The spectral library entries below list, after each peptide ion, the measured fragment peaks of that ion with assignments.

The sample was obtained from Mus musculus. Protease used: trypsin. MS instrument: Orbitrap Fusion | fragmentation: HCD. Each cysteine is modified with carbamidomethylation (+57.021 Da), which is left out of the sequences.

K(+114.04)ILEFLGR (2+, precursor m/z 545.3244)
<pre>
734.419  100 = y(6)
621.334  25 = y(5)
847.504  24 = y(7)
328.234  20 = a(2)
492.292  13 = y(4)
141.102  9
232.139  6 = y(2)
237.123  6
175.118  5 = y(1)
345.223  5 = y(3)
271.212  5
356.230  5 = b(2)
516.812  5
825.394  5
129.102  5
488.302  4
469.314  4 = b(3)
136.075  4
120.081  4 = F immonium
173.467  4
694.347  3
390.204  3 = int LEF
265.118  3
581.271  3
975.595  3
603.327  3 = y(5)-H2O
414.270  2
159.091  2
406.745  2
770.440  2
299.208  2
311.206  2
110.070  2
778.332  2
716.421  2
214.191  2
282.181  2
339.201  1 = b(2)-NH3
199.181  1
412.289  1
857.490  1
215.114  1 = y(2)-NH3
441.320  1 = a(3)
173.486  1
717.396  1 = y(6)-NH3
695.365  1
158.129  1
147.112  1
175.059  1
172.071  1
536.824  1
198.124  1
818.422  1
243.134  1 = int LE
228.134  1
798.515  1
918.483  1
584.487  1
328.189  1
</pre>
How sure: confident, 99%